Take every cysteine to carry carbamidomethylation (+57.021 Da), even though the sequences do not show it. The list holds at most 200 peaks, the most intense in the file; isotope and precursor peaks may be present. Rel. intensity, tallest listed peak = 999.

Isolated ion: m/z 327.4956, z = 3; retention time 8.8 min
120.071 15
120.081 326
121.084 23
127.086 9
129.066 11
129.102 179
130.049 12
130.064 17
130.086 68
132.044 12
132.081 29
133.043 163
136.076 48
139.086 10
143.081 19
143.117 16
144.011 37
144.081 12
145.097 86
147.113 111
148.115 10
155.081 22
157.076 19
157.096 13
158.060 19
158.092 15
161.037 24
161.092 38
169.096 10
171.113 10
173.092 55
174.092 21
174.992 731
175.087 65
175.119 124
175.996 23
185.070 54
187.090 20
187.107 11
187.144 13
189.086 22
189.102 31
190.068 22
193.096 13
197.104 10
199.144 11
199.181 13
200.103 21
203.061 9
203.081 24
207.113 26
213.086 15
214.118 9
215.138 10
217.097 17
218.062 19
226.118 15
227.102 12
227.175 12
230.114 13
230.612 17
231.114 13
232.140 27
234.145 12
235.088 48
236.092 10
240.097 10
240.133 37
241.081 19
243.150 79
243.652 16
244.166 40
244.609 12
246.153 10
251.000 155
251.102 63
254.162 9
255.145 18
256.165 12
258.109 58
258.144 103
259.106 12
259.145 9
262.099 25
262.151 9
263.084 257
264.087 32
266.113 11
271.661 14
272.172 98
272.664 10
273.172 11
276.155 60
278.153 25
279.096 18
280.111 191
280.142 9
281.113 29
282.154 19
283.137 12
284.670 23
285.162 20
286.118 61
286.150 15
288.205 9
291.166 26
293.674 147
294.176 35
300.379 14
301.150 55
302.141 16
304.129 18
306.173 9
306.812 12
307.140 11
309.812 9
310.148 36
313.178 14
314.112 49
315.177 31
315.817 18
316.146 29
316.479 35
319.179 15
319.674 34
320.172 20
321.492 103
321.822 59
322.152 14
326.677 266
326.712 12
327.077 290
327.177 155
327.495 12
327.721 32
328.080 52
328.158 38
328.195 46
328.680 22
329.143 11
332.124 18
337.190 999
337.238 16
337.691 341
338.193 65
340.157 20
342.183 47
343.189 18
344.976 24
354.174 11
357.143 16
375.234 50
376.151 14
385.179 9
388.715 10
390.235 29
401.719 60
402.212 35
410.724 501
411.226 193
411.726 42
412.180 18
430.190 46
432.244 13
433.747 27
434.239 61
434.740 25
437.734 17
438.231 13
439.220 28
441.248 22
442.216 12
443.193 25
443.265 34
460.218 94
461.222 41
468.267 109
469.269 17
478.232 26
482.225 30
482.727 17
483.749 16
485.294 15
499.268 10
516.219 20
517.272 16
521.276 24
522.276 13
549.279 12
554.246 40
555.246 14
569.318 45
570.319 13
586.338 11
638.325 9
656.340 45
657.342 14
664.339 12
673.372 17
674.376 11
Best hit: CFSTGRPR (0.99)
Modified residues: only the fixed ones
Error: -0.8 ppm
Explained intensity: 41%
Backbone bonds with an ion: 6 of 7
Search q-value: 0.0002
Protein's organism: Arabidopsis thaliana
Stretches of unproven order: G5-R6
What each peak is: 337.190 y6++, 410.724 y7++, 337.691 y6++ 13C, 120.081 imm(F), 411.226 y7++ 13C, 280.111 a2, 133.043 a1, 293.674 y5++, 175.119 y1, 468.267 y4-NH3, 321.492 precursor-H2O+++, 272.172 y2, 243.150 y4++, 338.193 y6++ 13C2, 401.719 y7-H2O++, 569.318 y5-NH3, 656.340 y6-NH3, 411.726 y7++ 13C2, 161.092 int(ST-CO), 294.176 y5++ 13C, 402.212 y7-NH3++, 315.177 int(TGR), 281.113 a2 13C, 121.084 imm(F) 13C, 284.670 y5-H2O++, 189.086 int(ST), 285.162 y5-NH3++, 255.145 y2-NH3, 469.269 y4-NH3 13C, 673.372 y6, 243.652 y4++ 13C, 485.294 y4, 158.092 y1-NH3, 657.342 y6-NH3 13C, 570.319 y5-NH3 13C, 327.495 precursor+++, 273.172 y2 13C, 586.338 y5, 674.376 y6 13C, 254.162 y2-H2O

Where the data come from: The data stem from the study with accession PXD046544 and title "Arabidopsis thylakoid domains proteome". Sample organism: Arabidopsis thaliana. The digestion used trypsin. Fragmentation: HCD; instrument: Q Exactive.